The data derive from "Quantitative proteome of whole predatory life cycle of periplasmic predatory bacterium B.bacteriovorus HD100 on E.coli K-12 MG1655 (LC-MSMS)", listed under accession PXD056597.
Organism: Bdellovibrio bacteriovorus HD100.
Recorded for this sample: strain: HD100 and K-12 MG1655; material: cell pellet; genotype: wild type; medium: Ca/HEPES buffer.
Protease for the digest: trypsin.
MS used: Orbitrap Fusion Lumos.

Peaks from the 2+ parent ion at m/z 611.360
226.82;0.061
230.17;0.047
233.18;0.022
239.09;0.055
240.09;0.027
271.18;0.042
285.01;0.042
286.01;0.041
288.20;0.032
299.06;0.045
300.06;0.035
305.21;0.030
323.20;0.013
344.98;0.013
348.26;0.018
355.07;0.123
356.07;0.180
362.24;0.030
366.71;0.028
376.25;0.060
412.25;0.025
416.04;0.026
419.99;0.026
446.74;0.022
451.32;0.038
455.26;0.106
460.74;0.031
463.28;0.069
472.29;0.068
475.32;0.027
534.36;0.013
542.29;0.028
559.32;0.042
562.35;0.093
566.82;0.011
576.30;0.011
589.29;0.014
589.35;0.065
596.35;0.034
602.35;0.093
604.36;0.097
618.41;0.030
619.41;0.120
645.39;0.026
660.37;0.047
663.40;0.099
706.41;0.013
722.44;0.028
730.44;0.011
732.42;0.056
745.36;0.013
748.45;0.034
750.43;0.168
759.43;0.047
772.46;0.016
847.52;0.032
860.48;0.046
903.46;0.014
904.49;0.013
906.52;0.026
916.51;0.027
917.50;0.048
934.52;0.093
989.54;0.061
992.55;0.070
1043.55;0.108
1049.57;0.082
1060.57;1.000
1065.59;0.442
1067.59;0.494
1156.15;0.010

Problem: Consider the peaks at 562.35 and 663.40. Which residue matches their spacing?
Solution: Gap: 101.05 | Match: threonine (T) | Residue mass: 101.05

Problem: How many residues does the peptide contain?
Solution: 9 residues in total.

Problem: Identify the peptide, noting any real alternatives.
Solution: [TMTpro]-GTVTSPSLR
Match probability: 99%

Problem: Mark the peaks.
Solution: {"y2": 288.20, "y4": 472.29, "y5": 559.32, "y6": 660.37, "y7": 759.43, "y8": 860.48, "b1": 362.24, "b2": 463.28, "b3": 562.35, "b4": 663.40, "b5": 750.43, "b7": 934.52, "y2-NH3": 271.18, "y4-NH3": 455.26, "y5-NH3": 542.29, "b4-H2O": 645.39, "b5-H2O": 732.42, "b7-H2O": 916.51, "a3": 534.36, "a5": 722.44, "a7": 906.52, "prec-H2O 2+": 602.35, "whole tag": 305.21}

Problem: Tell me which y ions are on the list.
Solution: y2, y4, y5, y6, y7 and y8.

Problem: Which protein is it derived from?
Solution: Cell shape determination protein CcmA (Bd3904, Q6MGM1), residues 97 to 105.

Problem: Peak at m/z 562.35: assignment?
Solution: m/z 562.35 is assigned as b3, that is, the first 3 residues (GTV), charge 1+.